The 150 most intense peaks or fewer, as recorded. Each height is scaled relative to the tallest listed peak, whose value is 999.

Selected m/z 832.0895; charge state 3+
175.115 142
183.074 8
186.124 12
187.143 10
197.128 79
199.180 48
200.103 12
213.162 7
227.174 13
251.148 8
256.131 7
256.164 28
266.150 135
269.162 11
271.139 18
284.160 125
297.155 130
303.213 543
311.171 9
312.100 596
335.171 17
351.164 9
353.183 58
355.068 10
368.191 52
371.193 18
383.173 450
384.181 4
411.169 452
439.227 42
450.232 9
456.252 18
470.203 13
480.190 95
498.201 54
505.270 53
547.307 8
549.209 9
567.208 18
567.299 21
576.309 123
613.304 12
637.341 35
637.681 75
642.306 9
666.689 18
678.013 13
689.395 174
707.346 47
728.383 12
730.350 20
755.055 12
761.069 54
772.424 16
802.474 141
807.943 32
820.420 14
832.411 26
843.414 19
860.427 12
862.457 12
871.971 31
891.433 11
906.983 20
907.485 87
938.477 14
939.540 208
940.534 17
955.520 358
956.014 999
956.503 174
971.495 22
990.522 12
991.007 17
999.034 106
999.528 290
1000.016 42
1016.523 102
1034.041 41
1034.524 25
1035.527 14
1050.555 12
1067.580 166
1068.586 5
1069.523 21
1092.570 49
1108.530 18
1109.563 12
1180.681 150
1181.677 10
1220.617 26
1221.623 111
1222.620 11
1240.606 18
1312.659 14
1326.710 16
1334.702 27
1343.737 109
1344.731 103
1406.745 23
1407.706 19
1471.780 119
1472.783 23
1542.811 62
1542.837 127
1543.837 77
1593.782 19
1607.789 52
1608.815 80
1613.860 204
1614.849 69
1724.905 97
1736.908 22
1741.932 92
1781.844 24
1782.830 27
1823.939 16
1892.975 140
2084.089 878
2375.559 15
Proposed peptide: C[Pyro-carbamidomethyl]APVSSPAQAAQYLQHLLASDKR
How sure: 0.70
Other contenders: none found
Peak annotations: 197.128: int(PV), 199.180: int(LL-CO), 200.103: int(AQ), 227.174: int(LL), 251.148: int(HL), 266.150: int(PVS-H2O), 271.139: int(AQA), 284.160: int(PVS), 297.155: int(PAQ), 303.213: y2, 312.100: b3, 368.191: int(PAQA), 371.193: int(PVSS), 383.173: a4, 411.169: b4, 439.227: int(PAQAA), 470.203: a5, 480.190: b5-H2O, 498.201: b5, 505.270: y4, 576.309: y5, 689.395: y6, 802.474: y7, 862.457: y15-H2O^2, 906.983: y16^2, 939.540: y8, 955.520: y17^2, 990.522: y18-NH3^2, 999.034: y18^2, 1034.041: y19-NH3^2, 1050.555: y9-NH3, 1067.580: y9, 1068.586: y9 13C, 1180.681: y10, 1181.677: y10 13C, 1326.710: y11-NH3, 1343.737: y11, 1344.731: y11 13C, 1471.780: y12, 1472.783: y12 13C, 1542.837: y13, 1543.837: y13 13C, 1613.860: y14, 1724.905: y15-NH3, 1741.932: y15, 1892.975: y17-NH3, 2084.089: y19

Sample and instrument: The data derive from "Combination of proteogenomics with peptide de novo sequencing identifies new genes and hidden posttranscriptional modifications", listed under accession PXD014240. The sample is from Sordaria macrospora. Protein cleavage by trypsin.